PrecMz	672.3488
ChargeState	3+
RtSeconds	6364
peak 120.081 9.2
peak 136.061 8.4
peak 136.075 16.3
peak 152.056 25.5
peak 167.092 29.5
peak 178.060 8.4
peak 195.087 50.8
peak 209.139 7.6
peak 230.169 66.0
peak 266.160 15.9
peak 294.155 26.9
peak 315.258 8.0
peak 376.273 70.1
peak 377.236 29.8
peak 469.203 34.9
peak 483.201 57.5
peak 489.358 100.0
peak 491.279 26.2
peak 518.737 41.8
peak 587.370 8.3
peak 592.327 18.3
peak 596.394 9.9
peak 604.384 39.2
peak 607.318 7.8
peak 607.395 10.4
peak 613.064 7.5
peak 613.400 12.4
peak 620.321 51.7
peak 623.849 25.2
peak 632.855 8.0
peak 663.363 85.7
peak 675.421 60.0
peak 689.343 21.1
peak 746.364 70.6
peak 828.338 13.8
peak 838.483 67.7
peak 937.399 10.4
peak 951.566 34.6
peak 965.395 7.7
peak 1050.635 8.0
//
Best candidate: (tmt)-FNEC(triox)GHVLYADIK(tmt) (confidence 0.90)
PTMs: a TMT 6/10/11-plex tag on the N-terminus, trioxidation on C4 and a TMT 6/10/11-plex tag on K13; Elemental formula: C84[13C]8H141N19[15N]2O27S; Calculated monoisotopic mass: 2014.0236 Da; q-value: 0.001; Protein: Heterogeneous nuclear ribonucleoprotein M (HNRNPM, P52272); Protein positions: 673-685; Taxon: Homo sapiens; Neutral mass: 2014.025 Da
Annotated peaks:
- 120.081: immonium F
- 136.075: immonium Y
- 167.092: GH-CO internal
- 195.087: GH internal
- 230.169: tag ion
- 294.155: GHV internal
- 376.273: y1
- 377.236: b1
- 483.201: b6(2+)
- 489.358: y2
- 491.279: b2
- 592.327: a3
- 604.384: y3
- 620.321: b3
- 675.421: y4
- 828.338: b5
- 838.483: y5
- 937.399: a6
- 951.566: y6
- 965.395: b6
- 1050.635: y7

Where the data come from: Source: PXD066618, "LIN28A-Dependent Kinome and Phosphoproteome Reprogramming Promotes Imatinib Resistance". organism=Homo sapiens. Protease used: trypsin. The mass spectrometer used was Q Exactive Plus, with HCD as the fragmentation method.